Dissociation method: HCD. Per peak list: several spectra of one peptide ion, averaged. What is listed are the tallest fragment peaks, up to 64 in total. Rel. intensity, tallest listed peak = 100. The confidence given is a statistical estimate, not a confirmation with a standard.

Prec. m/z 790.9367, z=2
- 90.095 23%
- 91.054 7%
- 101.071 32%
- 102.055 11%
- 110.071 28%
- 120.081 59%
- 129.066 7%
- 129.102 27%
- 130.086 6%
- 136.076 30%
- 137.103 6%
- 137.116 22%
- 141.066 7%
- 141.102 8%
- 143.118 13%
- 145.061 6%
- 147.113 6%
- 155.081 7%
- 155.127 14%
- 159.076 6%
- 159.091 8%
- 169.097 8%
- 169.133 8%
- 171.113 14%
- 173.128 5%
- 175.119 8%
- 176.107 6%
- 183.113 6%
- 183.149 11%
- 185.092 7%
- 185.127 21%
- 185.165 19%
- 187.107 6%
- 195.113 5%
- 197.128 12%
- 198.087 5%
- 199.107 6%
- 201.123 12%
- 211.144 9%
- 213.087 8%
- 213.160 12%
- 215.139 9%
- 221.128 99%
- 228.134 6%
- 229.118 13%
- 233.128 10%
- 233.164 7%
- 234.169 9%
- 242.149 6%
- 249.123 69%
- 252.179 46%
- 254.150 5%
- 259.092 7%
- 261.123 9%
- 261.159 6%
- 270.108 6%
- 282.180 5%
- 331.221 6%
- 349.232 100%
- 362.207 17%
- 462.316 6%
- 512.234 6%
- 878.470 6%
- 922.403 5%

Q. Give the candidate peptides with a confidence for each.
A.
#1 TFLVEIGTEELPPK[Label:13C(6)15N(2)] [0.99]

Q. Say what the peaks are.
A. 102.055 is immonium E, 120.081 is immonium F, 137.116 is y1-H2O, 141.066 is internal GT-H2O, 143.118 is internal IG-CO, 155.127 is y1, 159.076 is internal GT, 171.113 is internal IG, 183.149 is internal LP-CO, 185.165 is internal LV-CO, 195.113 is internal PP, 201.123 is internal VE-CO, 211.144 is internal LP, 213.160 is internal LV, 221.128 is a2, 229.118 is internal VE, 233.164 is internal FL-CO, 234.169 is y2-H2O, 249.123 is b2, 252.179 is y2, 259.092 is internal EE, 261.159 is internal FL, 331.221 is y3-H2O, 349.232 is y3, 362.207 is b3, 462.316 is y4, 878.470 is y8